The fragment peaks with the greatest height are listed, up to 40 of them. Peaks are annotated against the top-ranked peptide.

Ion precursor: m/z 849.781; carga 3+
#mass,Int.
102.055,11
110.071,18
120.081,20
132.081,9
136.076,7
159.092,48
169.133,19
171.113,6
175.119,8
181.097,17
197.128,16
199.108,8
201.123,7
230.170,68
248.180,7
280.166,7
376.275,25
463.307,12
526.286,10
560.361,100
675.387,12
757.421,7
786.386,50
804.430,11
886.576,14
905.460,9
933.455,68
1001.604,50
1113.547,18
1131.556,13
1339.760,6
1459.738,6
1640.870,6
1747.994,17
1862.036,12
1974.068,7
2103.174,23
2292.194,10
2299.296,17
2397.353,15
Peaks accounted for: y1 +K[TMT6plex] (376.275), y2 +S (463.307), y3 +P (560.361), y4 +D (675.387), y5 +E (804.430), b4 (786.386), b5 +F (933.455), b7 +PT (1131.556), b7-H2O (1113.547), a5 (905.460), internal PT-CO (171.113), internal PT-H2O (181.097), internal PT (199.108), internal TV (201.123), internal PTVLD (526.286), imm. E (102.055), imm. F (120.081), imm. Y (136.076), whole tag (230.170)
Top candidate: [TMT6plex]-YYTEFPTVLDITAEDPSK[TMT6plex] (fairly confident, 90%)
Modified residues: a TMT 6/10/11-plex tag on the N-terminus and a TMT 6/10/11-plex tag on K18
Monoisotopic mass: 2546.3198 Da
Matched intensity: 59%
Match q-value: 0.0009
Source protein: Histone acetyltransferase type B catalytic subunit (HAT1, O14929)
Organism: Homo sapiens
Observed mass: 2546.321 Da

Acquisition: The sample was prepared from Homo sapiens. Recorded for this sample: material: esophageal biopsy; multiplexed: Barrett's esophagus, paired adjacent normal and non-Barrett's control biopsies. Digestion: trypsin. Analysis was carried out on Q Exactive HF-X. Peaks come from MaxQuant's processed lists, in which most multiply charged fragments are given as 1+.